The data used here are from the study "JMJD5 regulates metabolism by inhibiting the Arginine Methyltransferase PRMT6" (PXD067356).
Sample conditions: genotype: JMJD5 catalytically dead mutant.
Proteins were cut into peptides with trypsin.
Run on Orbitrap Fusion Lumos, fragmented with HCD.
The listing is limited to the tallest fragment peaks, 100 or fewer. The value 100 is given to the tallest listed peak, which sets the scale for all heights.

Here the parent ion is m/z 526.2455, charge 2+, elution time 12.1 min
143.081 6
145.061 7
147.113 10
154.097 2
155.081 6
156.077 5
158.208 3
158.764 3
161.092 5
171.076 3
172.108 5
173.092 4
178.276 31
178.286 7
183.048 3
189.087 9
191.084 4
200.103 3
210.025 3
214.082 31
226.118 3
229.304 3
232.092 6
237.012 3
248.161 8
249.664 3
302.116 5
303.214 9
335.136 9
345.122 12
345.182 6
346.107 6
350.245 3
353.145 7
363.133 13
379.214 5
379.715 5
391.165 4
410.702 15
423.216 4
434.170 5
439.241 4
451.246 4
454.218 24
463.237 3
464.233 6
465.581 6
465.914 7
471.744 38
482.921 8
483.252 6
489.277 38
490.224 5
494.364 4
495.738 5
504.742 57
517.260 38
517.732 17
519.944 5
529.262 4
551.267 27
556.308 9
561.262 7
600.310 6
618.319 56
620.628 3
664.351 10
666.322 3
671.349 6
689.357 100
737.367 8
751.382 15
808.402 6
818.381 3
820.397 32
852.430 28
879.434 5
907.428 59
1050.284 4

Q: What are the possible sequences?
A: [+43.0058]-TSMAEGERK [fairly high, 85%]

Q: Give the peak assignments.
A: 689.357: y6, 907.428: y8, 618.319: y5, 489.277: y4, 820.397: y7, 214.082: b2-18, 454.218: y8^2+, 517.732: precursor-17^2+, 410.702: y7^2+, 363.133: b3, 345.122: b3-18, 147.113: y1, 303.214: y2, 335.136: a3, 145.061: b1, 600.310: y5-18, 345.182: y6^2+, 232.092: b2, 671.349: y6-18, 434.170: b4

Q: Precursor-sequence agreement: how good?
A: A theoretical m/z of 526.2455 puts the error at 0.0 ppm.